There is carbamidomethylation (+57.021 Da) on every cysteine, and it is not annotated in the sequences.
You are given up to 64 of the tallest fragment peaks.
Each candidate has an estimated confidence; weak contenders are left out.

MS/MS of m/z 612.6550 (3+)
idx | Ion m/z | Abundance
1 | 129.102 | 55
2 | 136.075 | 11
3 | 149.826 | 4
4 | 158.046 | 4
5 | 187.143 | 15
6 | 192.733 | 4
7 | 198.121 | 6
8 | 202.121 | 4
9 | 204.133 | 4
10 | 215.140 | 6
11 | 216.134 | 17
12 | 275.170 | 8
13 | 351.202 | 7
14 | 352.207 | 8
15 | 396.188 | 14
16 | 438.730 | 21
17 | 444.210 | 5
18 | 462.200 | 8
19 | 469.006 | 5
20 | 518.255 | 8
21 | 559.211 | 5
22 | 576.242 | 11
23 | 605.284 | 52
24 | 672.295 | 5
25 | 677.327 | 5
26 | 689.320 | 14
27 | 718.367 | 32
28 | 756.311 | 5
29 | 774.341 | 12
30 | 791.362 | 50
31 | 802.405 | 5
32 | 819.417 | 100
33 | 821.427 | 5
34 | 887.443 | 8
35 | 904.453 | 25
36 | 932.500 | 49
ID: SKPSYNNIITISNEGAK
Estimated probability: 99%
Mods: none
Molecular formula: C79H130N22O28
Monoisotopic mass: 1834.9425 Da
Precursor mass error: +0.4 ppm
Bonds covered: 9 of 16
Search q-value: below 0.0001
Observed mass: 1834.943 Da
Order not shown by the fragments: S1-K2, P3-N6, N13-E14, G15-K17
Annotation:
- 275.17: y3
- 518.26: y5
- 605.28: y6
- 718.37: y7
- 819.42: y8
- 932.50: y9
- 216.13: b2
- 677.33: b6
- 791.36: b7
- 396.19: b7^2
- 904.45: b8
- 129.10: y1-H2O
- 802.41: y8-NH3
- 198.12: b2-H2O
- 774.34: b7-NH3
- 887.44: b8-NH3
- 444.21: b8-NH3^2
- 187.14: int IT-CO
- 215.14: int IT
- 462.20: int PSYN
- 576.24: int PSYNN
- 689.32: int PSYNNI
- 136.08: imm Y

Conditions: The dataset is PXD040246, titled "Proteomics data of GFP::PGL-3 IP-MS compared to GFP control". Sample: Caenorhabditis elegans. Protease used: trypsin. Data were collected with HCD fragmentation on Orbitrap Exploris 480.